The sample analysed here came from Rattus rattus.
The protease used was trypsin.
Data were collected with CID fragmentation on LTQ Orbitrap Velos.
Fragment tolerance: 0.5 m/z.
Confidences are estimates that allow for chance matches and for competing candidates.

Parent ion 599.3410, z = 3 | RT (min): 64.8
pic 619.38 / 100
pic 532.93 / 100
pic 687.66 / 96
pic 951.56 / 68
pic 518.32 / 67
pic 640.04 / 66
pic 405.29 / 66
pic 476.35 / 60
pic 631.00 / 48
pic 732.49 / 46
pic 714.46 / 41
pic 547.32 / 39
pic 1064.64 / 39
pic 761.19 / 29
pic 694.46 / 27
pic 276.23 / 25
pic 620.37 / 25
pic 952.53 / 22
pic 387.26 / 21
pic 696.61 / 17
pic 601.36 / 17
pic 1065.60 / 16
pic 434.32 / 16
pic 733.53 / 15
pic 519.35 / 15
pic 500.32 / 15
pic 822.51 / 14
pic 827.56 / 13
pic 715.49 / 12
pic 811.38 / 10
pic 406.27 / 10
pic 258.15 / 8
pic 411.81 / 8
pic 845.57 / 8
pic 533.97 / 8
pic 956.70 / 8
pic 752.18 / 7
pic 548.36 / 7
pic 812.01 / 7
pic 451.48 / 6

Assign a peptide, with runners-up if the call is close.
[iTRAQ8plex]-ELFQELLTLETR (99%)

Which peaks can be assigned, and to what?
y5 619.38
b6²⁺ 532.93
b9-H2O²⁺ 687.66
b5 951.56
y4 518.32
b8²⁺ 640.04
y3 405.29
b5²⁺ 476.35
b8-H2O²⁺ 631.00
y6 732.49
b2 547.32
b6 1064.64
b10²⁺ 761.19
b3 694.46
y2 276.23
y5 M+1 620.37
b5 M+1 952.53
y3-H2O 387.26
b9²⁺ 696.61
y5-H2O 601.36
b6 M+1 1065.60
b1 434.32
y6 M+1 733.53
y4-H2O 500.32
b4 822.51
y7-H2O 827.56
b11²⁺ 811.38
y2-H2O 258.15
b4²⁺ 411.81
y7 845.57
y8-H2O 956.70
b10-H2O²⁺ 752.18
b2 M+1 548.36

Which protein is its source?
DIRAS family GTPase 1 (Diras1, D4A304, Rattus norvegicus), residues 159 to 170.

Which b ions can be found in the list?
b1, b2, b3, b4, b5, b6, b8, b9, b10 and b11.